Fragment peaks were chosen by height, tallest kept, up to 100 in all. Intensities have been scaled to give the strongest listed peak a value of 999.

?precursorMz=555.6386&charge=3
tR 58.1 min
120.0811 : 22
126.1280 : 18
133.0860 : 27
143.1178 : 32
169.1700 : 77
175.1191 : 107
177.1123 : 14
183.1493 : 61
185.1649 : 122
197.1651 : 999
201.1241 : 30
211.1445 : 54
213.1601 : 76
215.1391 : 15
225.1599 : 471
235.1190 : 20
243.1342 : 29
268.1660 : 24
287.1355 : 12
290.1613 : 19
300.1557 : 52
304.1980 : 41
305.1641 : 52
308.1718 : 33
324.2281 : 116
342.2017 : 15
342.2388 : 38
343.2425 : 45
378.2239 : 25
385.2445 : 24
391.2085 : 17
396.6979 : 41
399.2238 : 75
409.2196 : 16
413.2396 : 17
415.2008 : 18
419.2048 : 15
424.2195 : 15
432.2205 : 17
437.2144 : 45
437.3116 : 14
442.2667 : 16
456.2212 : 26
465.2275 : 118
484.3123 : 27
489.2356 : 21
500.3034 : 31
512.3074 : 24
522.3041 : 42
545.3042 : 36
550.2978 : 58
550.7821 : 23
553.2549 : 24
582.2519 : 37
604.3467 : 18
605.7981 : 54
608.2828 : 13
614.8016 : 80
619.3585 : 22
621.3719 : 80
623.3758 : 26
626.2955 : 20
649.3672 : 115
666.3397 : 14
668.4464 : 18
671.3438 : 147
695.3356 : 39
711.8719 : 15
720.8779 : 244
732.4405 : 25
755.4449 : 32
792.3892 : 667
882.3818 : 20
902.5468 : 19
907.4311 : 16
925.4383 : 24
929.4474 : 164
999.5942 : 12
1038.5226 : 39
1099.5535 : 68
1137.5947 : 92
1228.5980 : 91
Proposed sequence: [Delta:H(2)C(2)]-VVVIEGLHPLYDER - 0.80
Annotation:
ion	m/z
y1	175.12
y4	582.25
y5	695.34
y6	792.39
y6^2	396.70
y7	929.45
y7^2	465.23
y9	1099.55
y10	1228.60
y10^2	614.80
y11^2	671.34
y12^2	720.88
b2	225.16
b3	324.23
b4	437.31
b6	623.38
y2-17	287.14
y7-18^2	456.22
y10-18^2	605.80
y12-18^2	711.87
a2	197.17
internal PL-28	183.15
internal VI-28	185.16
internal PL	211.14
internal VI	213.16
internal IE-28	215.14
internal HP	235.12
internal IE	243.13
internal IEG	300.16
internal GLH	308.17
internal VIE	342.20
internal VIEG	399.22
internal IEGL	413.24
internal EGLH	437.21
internal PLYD	489.24

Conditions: The sample was taken from Synechocystis sp. PCC 6803 substr. GT-I. Sample details: strain: PCC 6803 substrain GT-I; material: cells; medium: BG-11; setting: turbidostat photobioreactor, artificial day-night light regime, 7% CO2. Proteolysis was carried out with trypsin. The peptide ions were fragmented by HCD; the mass spectrometer was Q Exactive HF.